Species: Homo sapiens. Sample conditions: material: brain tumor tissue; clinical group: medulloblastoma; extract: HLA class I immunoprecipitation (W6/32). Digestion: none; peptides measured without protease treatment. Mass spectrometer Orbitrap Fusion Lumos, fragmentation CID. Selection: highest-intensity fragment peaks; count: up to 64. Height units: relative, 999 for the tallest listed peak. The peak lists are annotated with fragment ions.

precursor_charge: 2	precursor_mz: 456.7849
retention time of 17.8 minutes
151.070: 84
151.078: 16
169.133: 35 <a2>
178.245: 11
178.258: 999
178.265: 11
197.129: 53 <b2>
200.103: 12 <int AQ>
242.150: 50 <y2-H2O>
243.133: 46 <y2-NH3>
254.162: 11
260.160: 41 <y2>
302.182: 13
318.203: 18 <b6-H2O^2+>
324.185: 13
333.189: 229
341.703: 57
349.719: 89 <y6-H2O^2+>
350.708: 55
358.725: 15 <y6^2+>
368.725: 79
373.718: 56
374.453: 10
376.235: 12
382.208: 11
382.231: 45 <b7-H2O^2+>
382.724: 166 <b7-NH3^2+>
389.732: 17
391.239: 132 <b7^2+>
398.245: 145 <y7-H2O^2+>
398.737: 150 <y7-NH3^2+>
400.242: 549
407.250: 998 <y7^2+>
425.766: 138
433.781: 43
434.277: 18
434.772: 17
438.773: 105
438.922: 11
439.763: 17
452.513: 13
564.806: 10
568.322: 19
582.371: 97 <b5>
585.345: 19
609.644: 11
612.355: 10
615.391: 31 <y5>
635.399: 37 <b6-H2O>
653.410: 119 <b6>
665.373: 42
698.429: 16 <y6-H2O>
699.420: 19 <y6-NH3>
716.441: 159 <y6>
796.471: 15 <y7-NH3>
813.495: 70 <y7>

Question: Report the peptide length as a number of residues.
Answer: 8 residues.

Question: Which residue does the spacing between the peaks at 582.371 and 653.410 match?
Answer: Observed 71.039, residue mass 71.037, matched to alanine (A).

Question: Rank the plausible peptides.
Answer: VPTRKAQL
ID confidence: very high, 99%

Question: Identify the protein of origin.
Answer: G1/S-specific cyclin-D3 (CCND3, P30281), residues 92 to 99.

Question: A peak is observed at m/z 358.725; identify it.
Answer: The annotation at m/z 358.725 is y6^2+, which stands for the last 6 residues (TRKAQL), charge 2+.

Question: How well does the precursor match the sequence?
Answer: 0.0 ppm, based on a calculated m/z of 456.7849.